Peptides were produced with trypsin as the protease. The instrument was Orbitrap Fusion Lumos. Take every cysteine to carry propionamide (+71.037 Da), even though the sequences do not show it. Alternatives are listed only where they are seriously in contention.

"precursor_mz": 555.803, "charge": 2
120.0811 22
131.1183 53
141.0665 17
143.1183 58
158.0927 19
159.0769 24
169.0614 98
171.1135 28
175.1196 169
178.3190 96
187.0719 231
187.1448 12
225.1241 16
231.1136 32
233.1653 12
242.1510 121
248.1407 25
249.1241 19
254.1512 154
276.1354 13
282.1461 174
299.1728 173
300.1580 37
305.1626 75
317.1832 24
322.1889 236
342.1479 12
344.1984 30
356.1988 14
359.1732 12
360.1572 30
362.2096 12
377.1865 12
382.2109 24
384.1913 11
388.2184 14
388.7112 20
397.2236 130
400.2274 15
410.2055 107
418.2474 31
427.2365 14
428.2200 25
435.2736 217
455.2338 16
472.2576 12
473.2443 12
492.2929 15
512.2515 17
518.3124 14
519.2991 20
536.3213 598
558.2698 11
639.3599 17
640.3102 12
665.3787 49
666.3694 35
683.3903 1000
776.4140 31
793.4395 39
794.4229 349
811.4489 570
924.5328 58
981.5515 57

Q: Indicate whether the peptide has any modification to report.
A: No modifications to list.

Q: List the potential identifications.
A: EGLQFTLFR
Confidence: 99%

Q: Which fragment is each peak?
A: {"120.0811": "F immonium", "143.1183": "internal GL-CO", "158.0927": "y1-NH3", "159.0769": "a2", "169.0614": "b2-H2O", "171.1135": "internal GL", "175.1196": "y1", "187.0719": "b2", "231.1136": "internal FT-H2O", "242.1510": "internal LQ", "248.1407": "internal QF-CO", "249.1241": "internal FT", "276.1354": "internal QF", "282.1461": "b3-H2O", "299.1728": "internal GLQ", "300.1580": "b3", "305.1626": "y2-NH3", "322.1889": "y2", "344.1984": "internal FTL-H2O", "359.1732": "internal QFT-H2O", "362.2096": "internal FTL", "377.1865": "internal QFT", "397.2236": "y6-H2O^2", "410.2055": "b4-H2O", "418.2474": "y3-NH3", "428.2200": "b4", "435.2736": "y3", "518.3124": "y4-H2O", "519.2991": "y4-NH3", "536.3213": "y4", "665.3787": "y5-H2O", "666.3694": "y5-NH3", "683.3903": "y5", "793.4395": "y6-H2O", "794.4229": "y6-NH3", "811.4489": "y6", "924.5328": "y7", "981.5515": "y8"}

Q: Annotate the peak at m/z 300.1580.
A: m/z 300.1580 is due to b3, that is, the first 3 residues (EGL), charge 1+.